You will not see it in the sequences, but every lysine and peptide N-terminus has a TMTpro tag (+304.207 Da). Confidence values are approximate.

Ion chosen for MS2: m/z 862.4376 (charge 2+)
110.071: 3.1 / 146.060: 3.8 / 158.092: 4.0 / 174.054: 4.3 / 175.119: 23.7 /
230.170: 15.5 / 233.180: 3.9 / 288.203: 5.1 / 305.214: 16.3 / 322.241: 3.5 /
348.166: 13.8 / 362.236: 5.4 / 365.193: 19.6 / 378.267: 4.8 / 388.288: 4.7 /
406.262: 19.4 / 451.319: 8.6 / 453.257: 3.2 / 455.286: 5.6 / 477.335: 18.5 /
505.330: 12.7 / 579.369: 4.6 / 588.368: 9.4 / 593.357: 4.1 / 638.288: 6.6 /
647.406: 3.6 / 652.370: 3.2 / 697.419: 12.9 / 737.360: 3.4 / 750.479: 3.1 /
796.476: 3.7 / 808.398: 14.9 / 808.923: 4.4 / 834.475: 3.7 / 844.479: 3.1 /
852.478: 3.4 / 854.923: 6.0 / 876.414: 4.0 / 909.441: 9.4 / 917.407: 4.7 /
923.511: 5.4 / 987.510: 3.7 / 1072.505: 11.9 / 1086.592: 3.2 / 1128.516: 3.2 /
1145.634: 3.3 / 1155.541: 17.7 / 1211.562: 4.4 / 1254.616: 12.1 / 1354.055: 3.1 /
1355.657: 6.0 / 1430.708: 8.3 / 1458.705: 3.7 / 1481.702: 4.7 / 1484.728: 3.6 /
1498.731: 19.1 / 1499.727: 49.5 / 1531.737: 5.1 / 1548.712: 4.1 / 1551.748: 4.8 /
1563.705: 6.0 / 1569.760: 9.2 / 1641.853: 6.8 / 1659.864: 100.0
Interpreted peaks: [(175.119, "y1 +R"), (365.193, "y2 +W[Trp->Kynurenin]"), (638.288, "y5 +GSE"), (737.360, "y6 +V"), (808.398, "y7 +A"), (909.441, "y8 +T"), (1072.505, "y9 +Y"), (406.262, "b1 +T"), (505.330, "b2 +V"), (652.370, "b3 +M[Oxidation]"), (987.510, "b6 +YTA"), (1086.592, "b7 +V"), (158.092, "y1-NH3"), (348.166, "y2-NH3"), (1155.541, "y10-CH4SO"), (1254.616, "y11-CH4SO"), (588.368, "b3-CH4SO"), (852.478, "b5-CH4SO"), (923.511, "b6-CH4SO"), (1531.737, "b11-H2O"), (378.267, "a1"), (477.335, "a2"), (305.214, "tag ion")]
Call: TVM[Oxidation]YTAVGSEW[Trp->Kynurenin]R, strong
Modifications: oxidation on M3 and oxidation to kynurenine on W11
Formula: C69[13C]7H119N17[15N]2O24S
Calculated mass: 1722.8572 Da
Explained intensity: 40%
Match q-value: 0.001
Species: Mus musculus
Order taken from the database: G8-E10

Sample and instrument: Sample source (organism): Mus musculus. Tissue pulverised in liquid nitrogen; whole-tissue lysate in Laemmli buffer or low-soluble fraction after SDS/water washes; S-Trap trypsin digestion, TMT16plex labelling, high-pH RP fractionation; nano-LC C18 on Orbitrap Fusion Lumos, positive DDA. Recorded for this sample: strain: C57BL/6J; genotype: wild type; mixed in run: ages 6, 15, 24 and 30 months. The digestion used trypsin. The peptides were measured on Orbitrap Fusion Lumos.